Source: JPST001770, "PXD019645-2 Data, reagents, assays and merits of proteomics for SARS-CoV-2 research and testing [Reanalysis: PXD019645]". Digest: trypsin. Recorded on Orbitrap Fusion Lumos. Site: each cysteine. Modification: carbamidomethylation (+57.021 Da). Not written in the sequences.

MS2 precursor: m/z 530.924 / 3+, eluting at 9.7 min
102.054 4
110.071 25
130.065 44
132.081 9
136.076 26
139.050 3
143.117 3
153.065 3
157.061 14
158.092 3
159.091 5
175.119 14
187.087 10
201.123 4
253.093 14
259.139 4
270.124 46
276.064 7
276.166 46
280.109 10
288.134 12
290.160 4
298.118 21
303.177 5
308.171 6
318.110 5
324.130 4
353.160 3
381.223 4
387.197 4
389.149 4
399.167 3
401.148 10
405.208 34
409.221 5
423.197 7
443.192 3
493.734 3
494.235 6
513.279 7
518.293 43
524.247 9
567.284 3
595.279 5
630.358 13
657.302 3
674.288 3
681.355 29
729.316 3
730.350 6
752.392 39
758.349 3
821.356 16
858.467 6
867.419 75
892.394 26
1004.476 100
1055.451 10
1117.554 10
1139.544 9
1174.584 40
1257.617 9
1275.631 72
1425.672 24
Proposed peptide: EWTGLHDAYLETR
How sure: 99%
Modified residues: none
Elemental formula: C71H103N19O23
Theoretical neutral mass: 1589.7474 Da
Bond coverage: 11 of 12
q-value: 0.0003
Precursor neutral mass: 1589.750 Da
Residues whose order the peaks leave open: E1-W2
Peaks accounted for:
102.054 4 a1
110.071 25 immonium H
130.065 44 ?
132.081 9 ?
136.076 26 immonium Y
139.050 3 ?
143.117 3 ?
153.065 3 ?
157.061 14 ?
158.092 3 y1-NH3
159.091 5 immonium W
175.119 14 y1
187.087 10 ?
201.123 4 ?
253.093 14 int HD
259.139 4 y2-NH3
270.124 46 ?
276.064 7 ?
276.166 46 y2
280.109 10 ?
288.134 12 a2
290.160 4 ?
298.118 21 b2-H2O
303.177 5 ?
308.171 6 int GLH
318.110 5 ?
324.130 4 int HDA
353.160 3 ?
381.223 4 ?
387.197 4 y3-H2O
389.149 4 ?
399.167 3 b3-H2O
401.148 10 ?
405.208 34 y3
409.221 5 int TGLH
423.197 7 int GLHD
443.192 3 ?
493.734 3 y8-H2O++
494.235 6 ?
513.279 7 ?
518.293 43 y4
524.247 9 ?
567.284 3 ?
595.279 5 ?
630.358 13 ?
657.302 3 ?
674.288 3 ?
681.355 29 y5
729.316 3 ?
730.350 6 ?
752.392 39 y6
758.349 3 ?
821.356 16 b7-H2O
858.467 6 ?
867.419 75 y7
892.394 26 b8-H2O
1004.476 100 y8
1055.451 10 b9-H2O
1117.554 10 y9
1139.544 9 ?
1174.584 40 y10
1257.617 9 y11-H2O
1275.631 72 y11
1425.672 24 ?